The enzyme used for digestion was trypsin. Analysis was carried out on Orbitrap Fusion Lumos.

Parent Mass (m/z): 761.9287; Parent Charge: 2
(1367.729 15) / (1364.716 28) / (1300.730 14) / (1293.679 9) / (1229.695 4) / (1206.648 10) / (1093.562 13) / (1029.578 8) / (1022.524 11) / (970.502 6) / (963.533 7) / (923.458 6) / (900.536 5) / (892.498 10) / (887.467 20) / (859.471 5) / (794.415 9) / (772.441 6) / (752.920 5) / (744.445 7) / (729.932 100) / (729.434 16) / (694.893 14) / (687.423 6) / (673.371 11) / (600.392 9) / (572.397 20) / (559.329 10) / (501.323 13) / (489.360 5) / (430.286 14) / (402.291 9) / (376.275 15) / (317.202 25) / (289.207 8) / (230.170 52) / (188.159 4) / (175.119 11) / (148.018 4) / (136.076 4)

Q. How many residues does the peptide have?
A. Residues: 9.

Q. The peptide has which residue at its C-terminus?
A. The residue is lysine (K).

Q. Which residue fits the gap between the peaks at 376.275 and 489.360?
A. Peak-to-peak difference 113.085; matches leucine or isoleucine (L/I), residue mass 113.084.

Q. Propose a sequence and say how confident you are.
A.
#1 [TMT6plex]-SIENVDM[Oxidation]LK[TMT6plex] (confident, 99%)

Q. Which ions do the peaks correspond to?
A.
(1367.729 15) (unassigned) / (1364.716 28) (unassigned) / (1300.730 14) (unassigned) / (1293.679 9) (unassigned) / (1229.695 4) (unassigned) / (1206.648 10) (unassigned) / (1093.562 13) (unassigned) / (1029.578 8) (y7-64) / (1022.524 11) (unassigned) / (970.502 6) (b7-64) / (963.533 7) (unassigned) / (923.458 6) (unassigned) / (900.536 5) (y6-64) / (892.498 10) (unassigned) / (887.467 20) (b6) / (859.471 5) (a6) / (794.415 9) (unassigned) / (772.441 6) (b5) / (752.920 5) (prec-18^2) / (744.445 7) (a5) / (729.932 100) (prec-64^2) / (729.434 16) (unassigned) / (694.893 14) (unassigned) / (687.423 6) (y4-64) / (673.371 11) (b4) / (600.392 9) (unassigned) / (572.397 20) (y3-64) / (559.329 10) (b3) / (501.323 13) (unassigned) / (489.360 5) (y2) / (430.286 14) (b2) / (402.291 9) (a2) / (376.275 15) (y1) / (317.202 25) (b1) / (289.207 8) (a1) / (230.170 52) (whole tag) / (188.159 4) (unassigned) / (175.119 11) (unassigned) / (148.018 4) (unassigned) / (136.076 4) (unassigned)

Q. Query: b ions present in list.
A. b1, b2, b3, b4, b5 and b6.